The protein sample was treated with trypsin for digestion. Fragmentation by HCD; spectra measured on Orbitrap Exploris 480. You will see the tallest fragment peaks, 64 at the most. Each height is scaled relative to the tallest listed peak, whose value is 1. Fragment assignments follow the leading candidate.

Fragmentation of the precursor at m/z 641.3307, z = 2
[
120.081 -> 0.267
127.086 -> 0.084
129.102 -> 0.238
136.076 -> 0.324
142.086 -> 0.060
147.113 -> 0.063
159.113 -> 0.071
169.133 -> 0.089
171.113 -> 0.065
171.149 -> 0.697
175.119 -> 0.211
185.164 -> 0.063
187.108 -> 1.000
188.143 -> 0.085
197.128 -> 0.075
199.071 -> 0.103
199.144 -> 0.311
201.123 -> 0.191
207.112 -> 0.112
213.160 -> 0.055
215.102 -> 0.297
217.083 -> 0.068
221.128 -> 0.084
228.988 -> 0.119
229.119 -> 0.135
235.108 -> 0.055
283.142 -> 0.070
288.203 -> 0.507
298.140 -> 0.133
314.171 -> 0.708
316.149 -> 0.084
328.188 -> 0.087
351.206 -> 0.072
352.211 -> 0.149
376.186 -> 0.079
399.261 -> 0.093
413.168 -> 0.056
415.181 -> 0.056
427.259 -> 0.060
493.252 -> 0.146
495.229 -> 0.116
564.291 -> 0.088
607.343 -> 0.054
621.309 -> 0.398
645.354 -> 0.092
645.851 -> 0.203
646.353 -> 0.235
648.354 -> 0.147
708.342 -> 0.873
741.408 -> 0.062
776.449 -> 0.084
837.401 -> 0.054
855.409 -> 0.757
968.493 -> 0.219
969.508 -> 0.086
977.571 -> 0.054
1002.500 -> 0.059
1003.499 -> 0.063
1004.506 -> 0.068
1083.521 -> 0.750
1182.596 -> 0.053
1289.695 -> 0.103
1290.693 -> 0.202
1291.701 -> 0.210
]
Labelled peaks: 175.119 -> y1, 493.252 -> y5, 564.291 -> y6, 621.309 -> y7, 708.342 -> y8, 855.409 -> y9, 968.493 -> y10, 1083.521 -> y11, 1182.596 -> y12, 199.144 -> b2, 314.171 -> b3, 427.259 -> b4, 837.401 -> y9-H2O, 171.149 -> a2, 399.261 -> a4, 187.108 -> internal VD-CO, 201.123 -> internal DL-CO, 207.112 -> internal FS-CO, 215.102 -> internal VD, 229.119 -> internal DL, 235.108 -> internal FS, 328.188 -> internal VDL, 376.186 -> internal DLF, 120.081 -> imm. F
ID: VVDLFSGAGGFGR - 0.99
Mods: none | Precursor error: -3.5 ppm | Share of listed intensity explained: 62% | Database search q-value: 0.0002 | Measured neutral mass: 1280.647 Da